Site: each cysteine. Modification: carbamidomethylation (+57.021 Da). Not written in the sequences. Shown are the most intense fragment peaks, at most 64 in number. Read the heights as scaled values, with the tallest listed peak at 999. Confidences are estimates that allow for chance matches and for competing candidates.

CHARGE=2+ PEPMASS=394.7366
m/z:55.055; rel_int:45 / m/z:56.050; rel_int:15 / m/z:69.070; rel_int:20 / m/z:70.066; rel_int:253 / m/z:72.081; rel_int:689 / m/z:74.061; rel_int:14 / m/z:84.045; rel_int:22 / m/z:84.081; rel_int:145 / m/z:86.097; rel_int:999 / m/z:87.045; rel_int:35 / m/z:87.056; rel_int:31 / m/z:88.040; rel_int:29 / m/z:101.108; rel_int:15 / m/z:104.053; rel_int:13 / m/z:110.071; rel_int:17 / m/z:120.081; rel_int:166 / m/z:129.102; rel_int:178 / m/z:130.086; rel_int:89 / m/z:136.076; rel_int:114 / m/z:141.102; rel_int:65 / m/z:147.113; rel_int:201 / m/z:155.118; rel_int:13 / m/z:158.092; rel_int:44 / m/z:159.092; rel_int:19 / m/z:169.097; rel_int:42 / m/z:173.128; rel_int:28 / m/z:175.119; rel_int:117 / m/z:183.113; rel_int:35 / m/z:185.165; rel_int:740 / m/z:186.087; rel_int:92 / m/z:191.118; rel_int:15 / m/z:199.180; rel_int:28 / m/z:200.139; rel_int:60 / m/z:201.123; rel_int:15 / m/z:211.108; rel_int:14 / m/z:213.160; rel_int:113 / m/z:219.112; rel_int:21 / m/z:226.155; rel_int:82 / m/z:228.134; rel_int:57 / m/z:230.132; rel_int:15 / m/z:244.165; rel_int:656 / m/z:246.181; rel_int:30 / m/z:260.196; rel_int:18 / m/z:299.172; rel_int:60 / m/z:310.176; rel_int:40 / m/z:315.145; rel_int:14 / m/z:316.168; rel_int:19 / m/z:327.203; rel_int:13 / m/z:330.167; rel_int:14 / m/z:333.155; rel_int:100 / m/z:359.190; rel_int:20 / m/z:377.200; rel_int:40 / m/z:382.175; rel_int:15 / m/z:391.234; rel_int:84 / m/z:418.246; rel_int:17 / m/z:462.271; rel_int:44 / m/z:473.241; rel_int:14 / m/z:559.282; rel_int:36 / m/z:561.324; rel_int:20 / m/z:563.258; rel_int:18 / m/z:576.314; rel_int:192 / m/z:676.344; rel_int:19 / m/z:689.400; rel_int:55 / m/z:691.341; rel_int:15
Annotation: 147.113 y1, 244.165 y2, 391.234 y3, 462.271 y4, 576.314 y5, 689.400 y6, 213.160 b2, 327.203 b3, 129.102 y1-18, 130.086 y1-17, 226.155 y2-18, 559.282 y5-17, 310.176 b3-17, 185.165 a2, 158.092 internal NA-28, 186.087 internal NA, 191.118 internal AF-28, 200.139 internal IN-28, 219.112 internal AF, 228.134 internal IN, 299.172 internal INA, 316.168 internal AFP, 333.155 internal NAF, 70.066 immonium P, 72.081 immonium V, 84.081 immonium K-17, 86.097 immonium L/I, 87.056 immonium N, 101.108 immonium K, 120.081 immonium F
Assignment: VINAFPK (high)
Modified residues: none
Chemical formula: C38H61N9O9
Precursor error: -0.7 ppm
Protein: Quinolinate synthase (nadA, D8DXP7)
Taxon: Segatella baroniae

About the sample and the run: The sample analysed here came from Segatella baroniae B14. The proteins had been digested by trypsin. Spectra were acquired by HCD fragmentation; the instrument was Q Exactive HF.